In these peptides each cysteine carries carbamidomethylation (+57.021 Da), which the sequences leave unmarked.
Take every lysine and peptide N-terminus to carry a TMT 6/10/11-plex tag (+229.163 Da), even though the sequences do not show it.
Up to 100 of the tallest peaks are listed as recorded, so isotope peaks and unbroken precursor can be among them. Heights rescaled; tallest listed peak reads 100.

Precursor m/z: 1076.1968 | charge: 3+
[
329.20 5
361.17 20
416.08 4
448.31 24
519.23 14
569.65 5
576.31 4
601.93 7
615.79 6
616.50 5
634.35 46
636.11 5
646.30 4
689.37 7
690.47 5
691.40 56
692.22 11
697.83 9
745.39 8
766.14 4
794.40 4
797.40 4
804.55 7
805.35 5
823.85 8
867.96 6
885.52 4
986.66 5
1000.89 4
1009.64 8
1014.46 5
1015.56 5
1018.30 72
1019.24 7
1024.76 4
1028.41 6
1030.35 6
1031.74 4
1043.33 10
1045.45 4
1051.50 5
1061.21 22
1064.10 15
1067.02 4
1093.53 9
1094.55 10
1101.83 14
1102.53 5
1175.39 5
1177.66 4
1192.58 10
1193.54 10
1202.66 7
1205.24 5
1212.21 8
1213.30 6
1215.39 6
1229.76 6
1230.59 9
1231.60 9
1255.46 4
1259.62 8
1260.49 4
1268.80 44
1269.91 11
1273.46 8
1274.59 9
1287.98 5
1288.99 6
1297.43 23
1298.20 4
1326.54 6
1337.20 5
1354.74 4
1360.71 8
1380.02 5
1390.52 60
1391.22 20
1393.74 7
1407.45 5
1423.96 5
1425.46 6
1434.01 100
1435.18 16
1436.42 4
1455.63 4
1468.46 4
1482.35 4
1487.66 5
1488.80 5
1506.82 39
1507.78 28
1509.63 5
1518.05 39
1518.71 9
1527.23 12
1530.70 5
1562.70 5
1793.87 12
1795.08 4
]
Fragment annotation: 329.20: b1 | 361.17: y3 | 448.31: y4 | 519.23: y5 | 634.35: y6 | 689.37: b4 | 691.40: y7 | 692.22: y7 M+1 | 804.55: y8 | 823.85: b13-18^2 | 885.52: b6 | 1014.46: b7 | 1018.30: b16^2 | 1093.53: y10 | 1101.83: b8 | 1192.58: y11 | 1230.59: b9 | 1259.62: b20-18^2 | 1268.80: b20^2 | 1297.43: b21^2 | 1354.74: b22^2 | 1390.52: b23^2 | 1393.74: b10 | 1434.01: b24^2 | 1506.82: b11 | 1507.78: b11 M+1 | 1518.05: b26-18^2 | 1527.23: b26^2 | 1562.70: y14 | 1793.87: b14
Putative peptide: VLCSPVESEYISAEQIVCEIGDASSVR
Reliability: 99%
Molecular formula: C134[13C]4H225N34[15N]O49S2; Mass error: -1.6 ppm; Cleavages seen: 19 of 26; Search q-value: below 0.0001; Organism: Homo sapiens; Precursor neutral mass: 3225.569 Da

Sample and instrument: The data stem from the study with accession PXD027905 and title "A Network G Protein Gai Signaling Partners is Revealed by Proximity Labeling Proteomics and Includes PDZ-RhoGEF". Species of origin: Homo sapiens. The peptides result from digestion with trypsin. The spectra come from Orbitrap Fusion, and fragmentation was by CID. Fragment tolerance: 0.5 m/z.